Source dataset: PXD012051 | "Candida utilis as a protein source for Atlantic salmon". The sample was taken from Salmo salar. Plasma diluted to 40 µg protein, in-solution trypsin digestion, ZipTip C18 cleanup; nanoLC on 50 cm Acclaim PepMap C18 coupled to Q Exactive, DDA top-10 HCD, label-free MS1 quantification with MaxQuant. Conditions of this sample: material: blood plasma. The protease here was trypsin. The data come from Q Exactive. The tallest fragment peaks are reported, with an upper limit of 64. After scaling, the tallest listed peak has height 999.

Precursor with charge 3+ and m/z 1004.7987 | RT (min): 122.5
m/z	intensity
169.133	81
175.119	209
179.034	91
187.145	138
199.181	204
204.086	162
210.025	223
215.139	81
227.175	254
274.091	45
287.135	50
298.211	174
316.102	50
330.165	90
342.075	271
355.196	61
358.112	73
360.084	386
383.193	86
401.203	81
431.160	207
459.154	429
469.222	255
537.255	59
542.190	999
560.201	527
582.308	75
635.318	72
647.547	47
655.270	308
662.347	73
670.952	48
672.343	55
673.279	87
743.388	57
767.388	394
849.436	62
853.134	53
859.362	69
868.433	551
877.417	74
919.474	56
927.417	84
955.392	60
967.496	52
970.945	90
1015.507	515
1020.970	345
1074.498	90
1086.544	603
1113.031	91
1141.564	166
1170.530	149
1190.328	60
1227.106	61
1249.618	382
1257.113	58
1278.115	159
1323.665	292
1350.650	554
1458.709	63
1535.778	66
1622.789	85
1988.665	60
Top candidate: C[Pyro-carbamidomethyl]SEVTLDAITSDDSGKTYAFTGQIYMR (prob. 0.40)
Neutral mass: 3011.374 Da
Ion assignments:
175.119	y1
469.222	y3
582.308	y4
767.388	y6
868.433	y7
1015.507	y8
1086.544	y9
1249.618	y10
1350.650	y11
1535.778	y13
1622.789	y14
1020.970	y18++
1113.031	y20++
1170.530	y21++
1227.106	y22++
360.084	b3
459.154	b4
560.201	b5
673.279	b6
859.362	b8
342.075	b3-H2O
542.190	b5-H2O
655.270	b6-H2O
955.392	b18-NH3++
431.160	a4
187.145	int(TL-CO)
215.139	int(TL)
287.135	int(TGQ)
330.165	int(EVT)
401.203	int(TLDA)